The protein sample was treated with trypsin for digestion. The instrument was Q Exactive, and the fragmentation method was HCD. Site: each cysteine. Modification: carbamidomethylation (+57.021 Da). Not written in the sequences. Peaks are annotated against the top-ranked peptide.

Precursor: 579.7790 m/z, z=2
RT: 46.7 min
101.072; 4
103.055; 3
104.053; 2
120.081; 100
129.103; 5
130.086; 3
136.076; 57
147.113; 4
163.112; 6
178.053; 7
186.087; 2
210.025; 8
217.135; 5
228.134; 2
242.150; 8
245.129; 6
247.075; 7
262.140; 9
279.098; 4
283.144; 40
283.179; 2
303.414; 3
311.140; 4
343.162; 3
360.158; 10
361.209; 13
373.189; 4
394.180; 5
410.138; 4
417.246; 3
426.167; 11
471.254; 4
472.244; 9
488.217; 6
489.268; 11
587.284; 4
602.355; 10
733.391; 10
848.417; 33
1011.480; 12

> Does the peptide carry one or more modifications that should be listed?
None.

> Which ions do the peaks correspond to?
{"101.072": "imm(Q)", "104.053": "imm(M)", "120.081": "imm(F)", "129.103": "y1-H2O", "130.086": "y1-NH3", "136.076": "imm(Y)", "147.113": "y1", "228.134": "int. QV", "242.150": "int. IQ", "247.075": "int. DM", "262.140": "y2", "279.098": "int. YD", "283.144": "a2", "311.140": "b2", "343.162": "int. QVD", "360.158": "int. DMI", "361.209": "y3", "373.189": "int. MIQ", "410.138": "int. YDM", "426.167": "b3", "471.254": "y4-H2O", "472.244": "y4-NH3", "488.217": "int. DMIQ", "489.268": "y4", "602.355": "y5", "733.391": "y6", "848.417": "y7", "1011.480": "y8"}

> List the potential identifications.
FYDMIQVDK (99%)

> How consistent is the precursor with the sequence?
Expected m/z 579.7786; deviation +0.6 ppm.

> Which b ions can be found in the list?
b2 and b3.